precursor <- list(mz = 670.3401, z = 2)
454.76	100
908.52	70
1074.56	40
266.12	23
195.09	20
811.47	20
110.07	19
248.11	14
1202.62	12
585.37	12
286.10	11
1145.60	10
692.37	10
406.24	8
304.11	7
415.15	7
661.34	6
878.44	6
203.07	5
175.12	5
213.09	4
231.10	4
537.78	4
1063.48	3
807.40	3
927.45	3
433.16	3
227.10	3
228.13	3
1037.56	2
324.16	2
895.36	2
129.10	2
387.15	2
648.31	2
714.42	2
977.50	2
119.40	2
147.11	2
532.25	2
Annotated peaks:
| m/z | ion |
|---|---|
| 110.07 | imm. H |
| 175.12 | y(1) |
| 195.09 | b(2) |
| 248.11 | b(3)-H2O |
| 266.12 | b(3) |
| 537.78 | y(10)++ |
| 648.31 | b(7) |
| 661.34 | p-H2O++ |
| 692.37 | y(6) |
| 807.40 | y(7) |
| 878.44 | y(8) |
| 977.50 | y(9) |
| 1074.56 | y(10) |
| 1145.60 | y(11) |
| 1202.62 | y(12) |
Plausible peptides:
#1 HGAPVADGEAFLR: near certain
Modified residues: none
Elemental formula: C59H90N18O18
Monoisotopic mass: 1338.6680 Da
Matched intensity: 38%
Cleavages seen: 8 of 12
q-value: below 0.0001
Order not fixed by the main ion series: G8-L12

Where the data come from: The sample comes from Scophthalmus maximus. Experimental condition: material: liver lipid droplets; time: 48 hours post-injection; treatment: PBS injection (control). The proteins had been digested by trypsin. Fragmentation: HCD; instrument: Q Exactive HF.